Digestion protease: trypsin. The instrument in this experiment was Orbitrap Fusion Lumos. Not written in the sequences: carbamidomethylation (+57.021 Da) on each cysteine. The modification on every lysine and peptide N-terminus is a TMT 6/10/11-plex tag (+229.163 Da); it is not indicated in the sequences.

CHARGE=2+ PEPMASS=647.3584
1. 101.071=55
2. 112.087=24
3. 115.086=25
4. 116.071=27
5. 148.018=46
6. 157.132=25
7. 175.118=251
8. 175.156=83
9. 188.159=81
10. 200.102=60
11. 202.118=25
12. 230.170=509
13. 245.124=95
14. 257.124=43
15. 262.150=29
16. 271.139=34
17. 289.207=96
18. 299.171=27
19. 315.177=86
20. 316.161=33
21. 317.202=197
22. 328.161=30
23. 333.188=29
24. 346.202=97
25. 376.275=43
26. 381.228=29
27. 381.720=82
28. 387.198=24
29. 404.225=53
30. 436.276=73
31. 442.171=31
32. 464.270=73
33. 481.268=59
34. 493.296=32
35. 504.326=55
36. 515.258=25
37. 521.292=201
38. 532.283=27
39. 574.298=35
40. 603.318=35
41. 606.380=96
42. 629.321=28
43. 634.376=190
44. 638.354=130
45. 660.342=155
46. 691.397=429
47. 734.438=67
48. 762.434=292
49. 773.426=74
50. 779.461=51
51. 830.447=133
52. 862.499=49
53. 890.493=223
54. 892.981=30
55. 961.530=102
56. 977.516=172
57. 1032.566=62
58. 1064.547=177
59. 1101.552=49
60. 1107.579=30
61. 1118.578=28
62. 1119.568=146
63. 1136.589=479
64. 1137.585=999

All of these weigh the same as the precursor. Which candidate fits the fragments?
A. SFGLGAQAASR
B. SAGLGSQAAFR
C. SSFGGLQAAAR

A
How many b and y ions does each candidate match? 19 for A, 5 for B and 4 for C.

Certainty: 99%
What each peak is: 101.071 immonium Q, 112.087 immonium R-NH3, 175.118 y1, 200.102 int. AQ, 230.170 cleaved tag, 245.124 y2-NH3, 257.124 int. GAQ, 262.150 y2, 271.139 int. AQA, 289.207 a1, 299.171 int. GLGA, 315.177 y3-H2O, 316.161 y3-NH3, 317.202 b1, 328.161 int. GAQA, 333.188 y3, 387.198 y4-NH3, 404.225 y4, 436.276 a2, 464.270 b2, 493.296 a3, 515.258 y5-NH3, 521.292 b3, 532.283 y5, 603.318 y6, 606.380 a4, 634.376 b4, 638.354 precursor-H2O²⁺, 660.342 y7, 691.397 b5, 734.438 a6, 762.434 b6, 773.426 y8, 830.447 y9, 862.499 a7, 890.493 b7, 961.530 b8, 977.516 y10, 1032.566 b9